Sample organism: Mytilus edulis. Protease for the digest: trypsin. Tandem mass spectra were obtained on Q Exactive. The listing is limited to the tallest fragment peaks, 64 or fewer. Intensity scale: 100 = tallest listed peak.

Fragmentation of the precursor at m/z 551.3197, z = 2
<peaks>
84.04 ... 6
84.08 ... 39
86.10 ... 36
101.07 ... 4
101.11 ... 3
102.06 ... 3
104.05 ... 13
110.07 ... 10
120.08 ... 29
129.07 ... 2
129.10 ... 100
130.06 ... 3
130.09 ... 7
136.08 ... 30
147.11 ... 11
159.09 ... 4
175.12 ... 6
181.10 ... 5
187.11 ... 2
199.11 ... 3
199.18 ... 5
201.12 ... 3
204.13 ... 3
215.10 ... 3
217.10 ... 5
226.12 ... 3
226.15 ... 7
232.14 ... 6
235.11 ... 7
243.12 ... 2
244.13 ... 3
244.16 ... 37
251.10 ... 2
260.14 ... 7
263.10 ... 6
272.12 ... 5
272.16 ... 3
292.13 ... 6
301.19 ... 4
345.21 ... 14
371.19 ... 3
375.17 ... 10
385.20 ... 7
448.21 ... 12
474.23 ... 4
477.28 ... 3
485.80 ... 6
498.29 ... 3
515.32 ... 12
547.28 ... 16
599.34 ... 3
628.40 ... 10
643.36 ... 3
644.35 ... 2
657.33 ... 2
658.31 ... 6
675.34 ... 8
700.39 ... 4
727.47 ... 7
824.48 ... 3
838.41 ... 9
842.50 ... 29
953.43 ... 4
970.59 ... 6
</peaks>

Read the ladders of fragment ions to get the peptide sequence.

The neutral mass calculated from the precursor m/z 551.3197 and charge 2+ is 1100.625 Da.

The y-ion series, read from the C-terminus, with a start of 19.018 (water plus a proton):
y1 147.11: +128.09 = K
y2 244.16: +97.05 = P
y3 345.21: +101.05 = T
y5 515.32: +170.11 = a gap that could be A + V, or G + L/I
y6 628.40: +113.08 = L/I
y7 727.47: +99.07 = V
y8 842.50: +115.03 = D
y9 970.59: +128.09 = K
Remaining mass between the last y ion and MH+: 131.04 = M

b series | from N-terminus | start H+ (1.007):
b2 260.14: +259.13 = a gap that could be K + M
b3 375.17: +115.03 = D
b4 474.23: +99.06 = V

Reading, N- to C-terminus: MKDVL<170.11>TPK (unresolved stretches are given as masses). Read L as L or I.

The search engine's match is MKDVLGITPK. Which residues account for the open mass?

GI weighs 170.106, for the gap of 170.11.
Whole peptide: calculated 1100.626 Da, measured 1100.625.

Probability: 99%
Fragment matches: 129.10 -> y1-18; 84.08 -> imm. K-17; 244.16 -> y2; 86.10 -> imm. L/I; 842.50 -> y8; 345.21 -> y3; 104.05 -> imm. M; 515.32 -> y5; 147.11 -> y1; 628.40 -> y6; 375.17 -> b3; 226.15 -> y2-18; 727.47 -> y7; 385.20 -> int(DVLG); 260.14 -> b2; 130.09 -> y1-17; 970.59 -> y9; 485.80 -> y9^2; 474.23 -> b4; 498.29 -> y5-17; 477.28 -> y9-17^2; 101.11 -> imm. K; 824.48 -> y8-18; 243.12 -> b2-17